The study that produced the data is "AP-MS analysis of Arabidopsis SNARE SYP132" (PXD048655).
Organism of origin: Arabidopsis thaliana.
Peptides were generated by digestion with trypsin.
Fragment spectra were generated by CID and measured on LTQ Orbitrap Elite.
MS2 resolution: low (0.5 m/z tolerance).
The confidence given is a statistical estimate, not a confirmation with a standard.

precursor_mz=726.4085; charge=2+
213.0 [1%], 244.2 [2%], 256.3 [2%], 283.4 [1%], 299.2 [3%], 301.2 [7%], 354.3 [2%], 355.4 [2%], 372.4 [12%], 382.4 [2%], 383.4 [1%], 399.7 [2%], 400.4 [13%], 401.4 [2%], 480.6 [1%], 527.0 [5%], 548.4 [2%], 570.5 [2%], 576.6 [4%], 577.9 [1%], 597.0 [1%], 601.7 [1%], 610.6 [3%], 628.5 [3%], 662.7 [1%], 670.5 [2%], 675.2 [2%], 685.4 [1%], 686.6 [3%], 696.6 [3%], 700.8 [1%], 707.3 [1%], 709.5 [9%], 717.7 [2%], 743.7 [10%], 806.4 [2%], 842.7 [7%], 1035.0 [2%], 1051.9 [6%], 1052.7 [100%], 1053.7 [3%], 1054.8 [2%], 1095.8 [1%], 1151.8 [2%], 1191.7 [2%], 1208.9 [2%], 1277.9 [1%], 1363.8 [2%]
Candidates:
  VSNVPIVN(deam)GVDLPK - firm
Modified residues: deamidation on N8
Molecular formula: C65H110N16O21
Calculated mass: 1450.8031 Da
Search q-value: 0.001
Measured neutral mass: 1450.802 Da
Order not shown by the fragments: V1-N3, P5-I6, G9-D11, P13-K14
What each peak is: 301.2: b3 | 372.4: a4 or y7²⁺ | 382.4: b4-H2O | 400.4: b4 | 401.4: b4 iso1 | 527.0: y10²⁺ | 576.6: y11²⁺ | 628.5: y6 | 709.5: b7 | 717.7: prec-H2O²⁺ | 743.7: y7 | 842.7: y8 | 1052.7: y10 | 1053.7: y10 iso1 | 1095.8: b11 | 1208.9: b12